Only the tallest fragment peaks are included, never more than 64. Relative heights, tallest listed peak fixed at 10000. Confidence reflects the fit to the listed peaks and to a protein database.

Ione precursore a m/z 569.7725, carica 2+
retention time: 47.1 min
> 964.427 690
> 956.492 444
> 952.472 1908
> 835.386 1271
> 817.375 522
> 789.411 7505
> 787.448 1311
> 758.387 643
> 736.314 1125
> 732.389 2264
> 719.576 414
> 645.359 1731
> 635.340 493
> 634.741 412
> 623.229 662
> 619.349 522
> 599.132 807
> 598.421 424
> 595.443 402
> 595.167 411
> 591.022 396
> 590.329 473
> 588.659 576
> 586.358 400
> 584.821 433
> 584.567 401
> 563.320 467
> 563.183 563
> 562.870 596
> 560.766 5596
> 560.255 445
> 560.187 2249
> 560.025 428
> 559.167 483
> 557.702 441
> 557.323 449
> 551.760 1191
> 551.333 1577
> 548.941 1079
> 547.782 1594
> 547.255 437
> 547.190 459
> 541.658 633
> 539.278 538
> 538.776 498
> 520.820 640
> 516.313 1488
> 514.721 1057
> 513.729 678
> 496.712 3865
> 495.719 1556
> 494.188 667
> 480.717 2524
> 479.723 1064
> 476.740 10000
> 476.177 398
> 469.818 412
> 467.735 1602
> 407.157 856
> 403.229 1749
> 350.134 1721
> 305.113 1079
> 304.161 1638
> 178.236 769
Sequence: DAYGSELVER
Conf.: 99%
PTMs: none; Elemental formula: C48H75N13O19; Calculated mass: 1137.5302 Da; Error: +0.2 ppm; Intensity explained: 54%; Bond coverage: 8 of 9; From protein: Long-chain-fatty-acid--CoA ligase 1 (ACSL1, P33121); Position in protein: 228-237; Precursor neutral mass: 1137.530 Da
Fragment ions: y2 (304.161), b3 (350.134), y3 (403.229), b4 (407.157), y8-H2O++ (467.735), b5-H2O (476.177), y8++ (476.740), b5 (494.188), y4 (516.313), prec-H2O++ (560.766), b6 (623.229), y5 (645.359), y6 (732.389), b7 (736.314), y7 (789.411), b8-H2O (817.375), b8 (835.386), y8 (952.472), b9 (964.427)

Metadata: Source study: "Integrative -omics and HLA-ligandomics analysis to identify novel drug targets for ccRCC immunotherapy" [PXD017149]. Sample species: Homo sapiens. The sample: material: kidney tumor tissue; clinical group: clear cell renal cell carcinoma. The peptides were analyzed without enzymatic digestion. Recorded with CID fragmentation (instrument: LTQ Orbitrap).